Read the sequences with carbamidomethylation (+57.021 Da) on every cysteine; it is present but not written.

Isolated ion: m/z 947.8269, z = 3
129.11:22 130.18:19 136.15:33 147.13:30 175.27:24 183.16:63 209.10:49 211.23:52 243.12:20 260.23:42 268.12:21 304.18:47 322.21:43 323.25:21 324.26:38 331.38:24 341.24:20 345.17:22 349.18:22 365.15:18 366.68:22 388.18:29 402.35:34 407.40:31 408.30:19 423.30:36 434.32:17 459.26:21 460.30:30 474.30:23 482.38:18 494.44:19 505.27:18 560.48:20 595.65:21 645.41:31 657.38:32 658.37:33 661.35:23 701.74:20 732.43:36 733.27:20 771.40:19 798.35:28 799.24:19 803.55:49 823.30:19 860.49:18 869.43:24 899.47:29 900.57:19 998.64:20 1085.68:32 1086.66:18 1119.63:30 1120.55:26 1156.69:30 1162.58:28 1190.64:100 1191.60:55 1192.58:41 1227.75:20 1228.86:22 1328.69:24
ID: HALPAGGGAAGSGDAPLLTAASVQNYAYLK, secure
Modified residues: none | Formula: C126H197N35O40 | Calculated monoisotopic mass: 2840.4457 Da | Mass error: +4.6 ppm | Explained intensity: 56% | Backbone bonds with an ion: 21 of 29 | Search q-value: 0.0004 | Taxon: Rattus norvegicus
Identified fragments:
ion	m/z
y1-H2O+	129.11
immonium Y	136.15
y1+	147.13
b2+	209.10
y2-NH3+	243.12
y2+	260.23
b3-H2O+	304.18
b3+	322.21
b8++	331.38
b9++	366.68
b10++	402.35
y3+	423.30
b12++	474.30
y4+	494.44
b14++	560.48
y5+	657.38
b8+	661.35
b9+	732.43
b9+ M+1	733.27
y6+	771.40
b10+	803.55
b11+	860.49
y7+	899.47
y7+ M+1	900.57
y8+	998.64
y9+	1085.68
y9+ M+1	1086.66
y23++ or b14+	1119.63
y10+	1156.69
b15+	1190.64
b15+ M+1	1191.60
y11+	1227.75
y12+	1328.69

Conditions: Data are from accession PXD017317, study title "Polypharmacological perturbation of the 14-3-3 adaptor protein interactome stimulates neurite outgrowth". Taxon: Rattus norvegicus. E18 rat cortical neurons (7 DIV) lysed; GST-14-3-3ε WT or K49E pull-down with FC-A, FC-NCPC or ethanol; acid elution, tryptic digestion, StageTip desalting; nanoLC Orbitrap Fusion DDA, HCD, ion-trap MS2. Sample conditions: material: cortical neuron lysate; time: 7 days in vitro; extract: GST-14-3-3 epsilon pull-down. The protease here was trypsin. MS used: Orbitrap Fusion. Expect fragment mass errors of up to 0.5 m/z.